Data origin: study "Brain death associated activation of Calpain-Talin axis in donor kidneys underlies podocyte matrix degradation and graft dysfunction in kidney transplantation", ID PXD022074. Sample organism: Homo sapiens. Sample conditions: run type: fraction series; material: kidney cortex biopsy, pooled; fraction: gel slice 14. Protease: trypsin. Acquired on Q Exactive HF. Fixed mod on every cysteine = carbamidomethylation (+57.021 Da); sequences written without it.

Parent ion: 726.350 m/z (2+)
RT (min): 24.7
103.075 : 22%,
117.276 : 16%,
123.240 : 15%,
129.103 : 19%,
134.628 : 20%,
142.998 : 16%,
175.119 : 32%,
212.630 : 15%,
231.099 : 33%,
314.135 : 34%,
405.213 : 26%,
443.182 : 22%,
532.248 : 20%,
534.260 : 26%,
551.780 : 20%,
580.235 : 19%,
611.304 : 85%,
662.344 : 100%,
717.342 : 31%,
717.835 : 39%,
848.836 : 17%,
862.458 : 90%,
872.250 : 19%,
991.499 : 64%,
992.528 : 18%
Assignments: y1 +R (175.119), y3 +TE (405.213), y4 +E (534.260), y5 +K (662.344), y7 +SI (862.458), y8 +E (991.499), y10^2 +TE (611.304), b2 +ET (231.099), y9-H2O^2 (551.780), b3-H2O (314.135), b4-H2O (443.182), prec-H2O^2 (717.342), prec-NH3^2 (717.835)
Best candidate: ETTEESIKETER (99%)
Modifications: none | Formula: C58H98N16O27 | Theoretical neutral mass: 1450.6787 Da | Share of listed intensity explained: 73% | Backbone bonds with an ion: 7 of 11 | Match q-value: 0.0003 | Protein match: Guanine deaminase (GDA, Q9Y2T3) | Organism: Homo sapiens